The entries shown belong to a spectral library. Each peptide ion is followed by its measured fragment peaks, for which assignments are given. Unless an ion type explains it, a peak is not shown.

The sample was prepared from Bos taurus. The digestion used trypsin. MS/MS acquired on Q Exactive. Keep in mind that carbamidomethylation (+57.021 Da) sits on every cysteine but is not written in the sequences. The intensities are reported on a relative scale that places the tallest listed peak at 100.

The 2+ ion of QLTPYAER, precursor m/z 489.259
101.072/4 "a1"
136.076/11 "Y immonium"
175.120/20 "y1"
214.156/26 "a2"
224.140/19 "b2-H2O"
225.124/9 "b2-NH3"
242.151/15 "b2"
261.125/3 "y4-NH3++"
304.163/5 "y2"
318.162/32 "y5++"
325.188/13 "b3-H2O"
326.172/14 "b3-NH3"
343.199/9 "b3"
368.686/5 "y6++"
375.200/17 "y3"
480.253/31 "parent-H2O++"
538.264/19 "y4"
635.317/100 "y5"
736.365/54 "y6"
849.450/6 "y7"
Conf.: confident, 99%

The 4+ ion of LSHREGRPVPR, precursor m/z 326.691
110.072/3 "H immonium"
112.088/2 "R-NH3 immonium"
173.129/4 "a2"
175.120/3 "y1"
197.104/2 "internal SH-CO"
201.124/2 "b2"
225.099/4 "internal SH"
234.651/3 "y4++"
255.146/3 "y2-NH3"
272.173/6 "y2"
276.661/2 "y9++++"
276.912/1 "y9++++ iso1"
322.859/2 "y8+++"
341.213/17 "y6++"
368.546/20 "y9+++"
381.201/3 "internal SHR"
397.557/100 "y10+++"
405.734/5 "y7++"
468.295/16 "y4"
475.272/6 "y8-NH3++"
510.244/5 "internal SHRE"
543.801/1 "y9-NH3++"
Conf.: confident, 99%

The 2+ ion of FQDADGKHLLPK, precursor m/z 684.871
110.072/5 "H immonium"
120.081/56 "F immonium"
129.103/25 "y1-H2O"
147.114/13 "y1"
226.156/8 "y2-H2O"
244.167/100 "y2"
259.109/6 "b2-NH3"
276.135/33 "b2"
357.251/8 "y3"
391.163/6 "b3"
489.791/5 "y9++"
602.822/4 "y11-NH3++"
881.390/16 "b8-H2O"
907.542/12 "y8"
978.576/4 "y9"
984.497/5 "a9"
1012.487/15 "b9"
1093.604/28 "y10"
1125.571/36 "b10"
Conf.: confident, 99%